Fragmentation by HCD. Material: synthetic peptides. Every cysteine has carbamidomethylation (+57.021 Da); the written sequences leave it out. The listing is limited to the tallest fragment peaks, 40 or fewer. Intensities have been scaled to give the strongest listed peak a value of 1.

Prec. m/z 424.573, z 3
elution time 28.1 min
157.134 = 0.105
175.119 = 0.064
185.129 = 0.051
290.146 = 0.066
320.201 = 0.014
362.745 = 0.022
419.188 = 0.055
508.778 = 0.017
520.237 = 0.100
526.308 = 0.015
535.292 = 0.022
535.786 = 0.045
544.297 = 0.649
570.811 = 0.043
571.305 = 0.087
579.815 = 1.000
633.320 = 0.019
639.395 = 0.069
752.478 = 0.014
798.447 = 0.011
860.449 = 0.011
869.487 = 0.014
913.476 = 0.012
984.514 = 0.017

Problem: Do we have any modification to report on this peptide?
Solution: No, none.

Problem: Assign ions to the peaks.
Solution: 175.12 is y1, 290.15 is y2, 419.19 is y3, 520.24 is y4, 633.32 is y5, 860.45 is y7, 508.78 is y8^2, 544.30 is y9^2, 579.82 is y10^2, 185.13 is b2, 639.40 is b6, 320.20 is b6^2, 752.48 is b7, 535.29 is y9-H2O^2, 535.79 is y9-NH3^2, 570.81 is y10-H2O^2, 571.31 is y10-NH3^2, 157.13 is a2

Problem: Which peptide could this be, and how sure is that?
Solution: LAARLNLTEDR
Probability: 0.99

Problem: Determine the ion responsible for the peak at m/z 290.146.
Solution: m/z 290.146 is labelled y2, which refers to the last 2 residues (DR), charge 1+.

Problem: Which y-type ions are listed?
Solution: y1, y2, y3, y4, y5, y7, y8, y9 and y10.